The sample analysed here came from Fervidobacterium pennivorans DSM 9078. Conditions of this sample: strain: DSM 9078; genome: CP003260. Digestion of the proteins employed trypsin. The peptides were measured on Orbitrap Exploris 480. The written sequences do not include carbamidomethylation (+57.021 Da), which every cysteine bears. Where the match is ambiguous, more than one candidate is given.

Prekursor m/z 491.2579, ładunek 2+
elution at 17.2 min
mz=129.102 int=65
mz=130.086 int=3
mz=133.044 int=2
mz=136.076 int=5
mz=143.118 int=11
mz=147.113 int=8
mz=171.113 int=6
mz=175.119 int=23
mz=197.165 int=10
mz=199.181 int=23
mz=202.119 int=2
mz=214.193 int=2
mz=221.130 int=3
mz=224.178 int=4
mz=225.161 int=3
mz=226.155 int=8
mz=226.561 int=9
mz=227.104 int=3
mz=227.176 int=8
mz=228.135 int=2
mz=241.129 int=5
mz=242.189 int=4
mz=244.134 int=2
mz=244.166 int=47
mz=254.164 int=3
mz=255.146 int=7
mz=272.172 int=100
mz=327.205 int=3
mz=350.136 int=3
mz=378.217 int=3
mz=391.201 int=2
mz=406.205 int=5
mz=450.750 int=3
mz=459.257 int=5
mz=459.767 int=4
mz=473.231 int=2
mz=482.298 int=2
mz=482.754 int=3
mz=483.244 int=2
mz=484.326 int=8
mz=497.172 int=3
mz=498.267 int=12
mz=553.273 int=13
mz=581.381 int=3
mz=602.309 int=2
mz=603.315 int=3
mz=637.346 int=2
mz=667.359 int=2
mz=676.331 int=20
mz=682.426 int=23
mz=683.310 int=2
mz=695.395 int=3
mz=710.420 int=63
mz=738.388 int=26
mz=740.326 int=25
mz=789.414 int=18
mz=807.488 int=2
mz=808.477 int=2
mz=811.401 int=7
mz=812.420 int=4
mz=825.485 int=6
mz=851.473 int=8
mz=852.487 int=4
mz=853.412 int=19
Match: KLGYEM(ox)PK - confident, 99%
Molecular formula: C44H72N10O13S
Cleavages seen: 6 of 7
Source protein: Phosphotransacetylase (Ferpe_2063, H9UF16)
Organism: Fervidobacterium pennivorans
Observed mass: 980.501 Da
Matched peaks: 147.11 (y(1)) | 244.17 (y(2)) | 391.20 (y(3)) | 683.31 (y(5)) | 740.33 (y(6)) | 853.41 (y(7)) | 242.19 (b(2)) | 129.10 (y(1)-H2O) | 130.09 (y(1)-NH3) | 226.16 (y(2)-H2O) | 327.21 (y(3)-CH4SO) | 676.33 (y(6)-CH4SO) | 789.41 (y(7)-CH4SO) | 224.18 (b(2)-H2O) | 225.16 (b(2)-NH3) | 214.19 (a(2)) | 459.26 (precursor-CH4SO 2+) | 136.08 (imm Y)